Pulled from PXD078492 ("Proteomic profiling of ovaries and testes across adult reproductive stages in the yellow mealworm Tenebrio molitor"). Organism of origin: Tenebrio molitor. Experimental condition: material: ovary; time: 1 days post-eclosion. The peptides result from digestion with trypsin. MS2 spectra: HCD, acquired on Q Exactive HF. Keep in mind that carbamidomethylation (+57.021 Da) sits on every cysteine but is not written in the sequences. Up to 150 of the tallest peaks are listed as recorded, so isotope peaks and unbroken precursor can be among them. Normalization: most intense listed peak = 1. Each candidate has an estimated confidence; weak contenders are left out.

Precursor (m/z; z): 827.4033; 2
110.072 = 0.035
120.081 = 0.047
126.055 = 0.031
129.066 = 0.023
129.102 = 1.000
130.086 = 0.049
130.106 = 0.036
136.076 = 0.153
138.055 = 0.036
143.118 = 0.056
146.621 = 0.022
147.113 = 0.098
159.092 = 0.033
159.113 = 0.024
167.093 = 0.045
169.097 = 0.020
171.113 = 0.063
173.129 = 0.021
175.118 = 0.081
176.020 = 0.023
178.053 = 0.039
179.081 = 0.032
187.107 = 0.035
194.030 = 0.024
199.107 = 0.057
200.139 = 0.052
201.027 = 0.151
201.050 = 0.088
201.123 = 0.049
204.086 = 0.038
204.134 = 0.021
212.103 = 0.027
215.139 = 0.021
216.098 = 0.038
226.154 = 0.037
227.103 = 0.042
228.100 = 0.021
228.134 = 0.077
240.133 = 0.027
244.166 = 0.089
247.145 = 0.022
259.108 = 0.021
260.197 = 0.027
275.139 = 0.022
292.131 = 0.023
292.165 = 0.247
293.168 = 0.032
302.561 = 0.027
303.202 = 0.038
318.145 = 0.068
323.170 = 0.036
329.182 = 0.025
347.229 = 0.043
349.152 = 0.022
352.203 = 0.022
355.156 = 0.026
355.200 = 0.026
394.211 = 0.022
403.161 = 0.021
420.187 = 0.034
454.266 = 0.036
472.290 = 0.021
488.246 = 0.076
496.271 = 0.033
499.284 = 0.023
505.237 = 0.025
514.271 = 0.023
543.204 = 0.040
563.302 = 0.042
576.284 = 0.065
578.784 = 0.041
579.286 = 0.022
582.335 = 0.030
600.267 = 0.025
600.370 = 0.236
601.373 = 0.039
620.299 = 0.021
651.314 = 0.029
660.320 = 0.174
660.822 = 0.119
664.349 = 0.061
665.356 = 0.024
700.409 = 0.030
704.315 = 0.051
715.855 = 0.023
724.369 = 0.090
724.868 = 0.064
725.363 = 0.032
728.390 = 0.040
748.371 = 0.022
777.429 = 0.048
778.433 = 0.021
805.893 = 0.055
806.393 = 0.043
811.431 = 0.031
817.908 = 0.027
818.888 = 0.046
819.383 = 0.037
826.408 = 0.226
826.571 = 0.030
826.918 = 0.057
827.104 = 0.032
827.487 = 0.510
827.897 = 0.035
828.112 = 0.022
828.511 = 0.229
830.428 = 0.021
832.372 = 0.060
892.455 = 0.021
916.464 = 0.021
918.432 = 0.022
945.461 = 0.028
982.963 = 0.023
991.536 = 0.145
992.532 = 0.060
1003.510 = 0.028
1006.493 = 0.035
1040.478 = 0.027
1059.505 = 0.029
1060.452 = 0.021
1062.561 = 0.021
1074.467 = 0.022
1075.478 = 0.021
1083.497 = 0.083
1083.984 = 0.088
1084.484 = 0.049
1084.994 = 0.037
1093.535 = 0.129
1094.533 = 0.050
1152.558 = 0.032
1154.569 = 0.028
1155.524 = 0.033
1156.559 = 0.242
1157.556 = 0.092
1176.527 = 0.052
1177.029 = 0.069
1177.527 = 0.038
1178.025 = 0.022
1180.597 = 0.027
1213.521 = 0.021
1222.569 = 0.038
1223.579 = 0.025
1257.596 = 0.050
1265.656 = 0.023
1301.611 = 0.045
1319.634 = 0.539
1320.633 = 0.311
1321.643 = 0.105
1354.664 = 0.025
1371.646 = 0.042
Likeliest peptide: [Carbamyl]-YKPESNDLTSESIK [90%]
Mods: carbamylation on the N-terminus; Elemental formula: C70H112N18O28; Calculated monoisotopic mass: 1652.7893 Da; Precursor error: +1.6 ppm; Backbone bonds with an ion: 12 of 13; Source protein: Protein disulfide-isomerase (GEV33_011482, A0A8J6HC11); Organism: Tenebrio molitor; Residues the ladder does not order: S10-E11
Peak annotations:
| m/z | ion |
|---|---|
| 129.102 | y(1)-H2O |
| 130.086 | y(1)-NH3 |
| 130.106 | y(1)-H2O isotope |
| 136.076 | immonium Y |
| 147.113 | y(1) |
| 179.081 | a(1) |
| 260.197 | y(2) |
| 318.145 | b(2)-NH3 |
| 347.229 | y(3) |
| 355.200 | internal KPE |
| 543.204 | internal PESND |
| 563.302 | y(5) |
| 651.314 | y(12)-H2O++ |
| 660.320 | y(12)++ |
| 660.822 | y(12)++ isotope |
| 664.349 | y(6) |
| 665.356 | y(6) isotope |
| 715.855 | y(13)-NH3++ |
| 724.369 | y(13)++ |
| 724.868 | y(13)++ isotope |
| 725.363 | y(13)++ 2nd isotope |
| 777.429 | y(7) |
| 778.433 | y(7) isotope |
| 818.888 | precursor-NH3++ |
| 819.383 | precursor-NH3++ isotope |
| 892.455 | y(8) |
| 1006.493 | y(9) |
| 1074.467 | b(9)-NH3 |
| 1075.478 | b(9)-NH3 isotope |
| 1093.535 | y(10) |
| 1094.533 | y(10) isotope |
| 1222.569 | y(11) |
| 1223.579 | y(11) isotope |
| 1301.611 | y(12)-H2O |
| 1319.634 | y(12) |
| 1320.633 | y(12) isotope |
| 1321.643 | y(12) 2nd isotope |